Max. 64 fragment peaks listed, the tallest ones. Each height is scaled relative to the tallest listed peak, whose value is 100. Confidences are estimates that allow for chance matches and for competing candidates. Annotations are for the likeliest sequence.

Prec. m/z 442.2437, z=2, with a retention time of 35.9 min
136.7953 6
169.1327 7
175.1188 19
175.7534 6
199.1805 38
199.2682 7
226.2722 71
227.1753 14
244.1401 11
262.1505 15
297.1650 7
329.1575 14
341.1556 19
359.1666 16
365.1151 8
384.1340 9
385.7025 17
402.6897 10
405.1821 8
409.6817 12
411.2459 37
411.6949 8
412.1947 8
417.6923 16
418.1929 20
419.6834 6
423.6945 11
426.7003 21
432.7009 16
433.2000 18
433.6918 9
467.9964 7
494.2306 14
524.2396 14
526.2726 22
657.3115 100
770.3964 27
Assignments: 175.12 [y1], 411.25 [y3], 526.27 [y4], 657.31 [y5], 329.16 [y5++], 770.40 [y6], 385.70 [y6++], 227.18 [b2], 199.18 [a2], 384.13 [internal MDH]
Suggested sequence: LLMDHVR [0.99]
Mods: none; Molecular formula: C38H66N12O10S; Monoisotopic mass: 882.4746 Da; Mass error: -1.9 ppm; Share of listed intensity explained: 44%; Backbone bonds with an ion: 5 of 6; Source protein: Acetyl-coenzyme A synthetase (CHLRE_07g353450v5, A8JFR9); Organism: Chlamydomonas reinhardtii

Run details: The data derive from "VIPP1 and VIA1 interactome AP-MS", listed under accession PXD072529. Species listed for the study: Synechocystis sp. PCC 6803 and Chlamydomonas reinhardtii. Experimental condition: extract: co-immunoprecipitation eluate, in-gel trypsin digest. The proteins had been digested by trypsin. Precursor fragmentation: HCD.